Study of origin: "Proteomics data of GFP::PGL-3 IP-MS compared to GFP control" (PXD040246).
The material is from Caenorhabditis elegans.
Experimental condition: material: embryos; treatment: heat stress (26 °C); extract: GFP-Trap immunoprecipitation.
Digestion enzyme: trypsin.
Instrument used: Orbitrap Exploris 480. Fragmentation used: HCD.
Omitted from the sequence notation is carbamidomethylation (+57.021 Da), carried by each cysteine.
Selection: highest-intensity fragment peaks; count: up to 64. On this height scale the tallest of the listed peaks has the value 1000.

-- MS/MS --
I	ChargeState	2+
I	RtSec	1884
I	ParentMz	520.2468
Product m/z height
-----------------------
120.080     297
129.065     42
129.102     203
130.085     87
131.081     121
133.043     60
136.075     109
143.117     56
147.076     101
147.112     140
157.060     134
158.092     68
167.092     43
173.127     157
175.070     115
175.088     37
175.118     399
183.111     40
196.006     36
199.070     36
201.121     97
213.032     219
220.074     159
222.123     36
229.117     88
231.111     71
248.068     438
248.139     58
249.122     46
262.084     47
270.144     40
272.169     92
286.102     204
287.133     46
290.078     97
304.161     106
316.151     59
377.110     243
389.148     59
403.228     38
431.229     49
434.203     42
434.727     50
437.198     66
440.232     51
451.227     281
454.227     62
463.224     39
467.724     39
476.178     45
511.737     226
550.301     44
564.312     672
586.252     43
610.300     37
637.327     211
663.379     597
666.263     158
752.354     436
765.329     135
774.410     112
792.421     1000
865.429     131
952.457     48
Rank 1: SCEVLFER (confidence 99%)
Modified residues: only the fixed ones; Formula: C44H70N12O15S; Calculated monoisotopic mass: 1038.4804 Da; Mass error: -1.3 ppm; Explained intensity: 55%; Backbone bonds with an ion: 7 of 7; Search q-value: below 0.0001; Protein: FHA domain-containing protein (edc-4, A0A8S4QCB9); Location: 640-647; Species: Caenorhabditis elegans; Precursor neutral mass: 1038.479 Da; Order taken from the database: none
Peak labels:
y6: 792.421
y4: 564.312
y5: 663.379
b2: 248.068
y1: 175.118
immonium F: 120.080
y3: 451.227
b3: 377.110
a2: 220.074
y6-H2O: 774.410
y2: 304.161
EV-CO internal: 201.121
CE internal: 290.078
EV internal: 229.117
y1-NH3: 158.092
immonium C(cam): 133.043
CEV internal: 389.148
y7: 952.457
CE-CO internal: 262.084
y2-NH3: 287.133
b4: 476.178
y3-NH3: 434.203
y7-H2O 2+: 467.724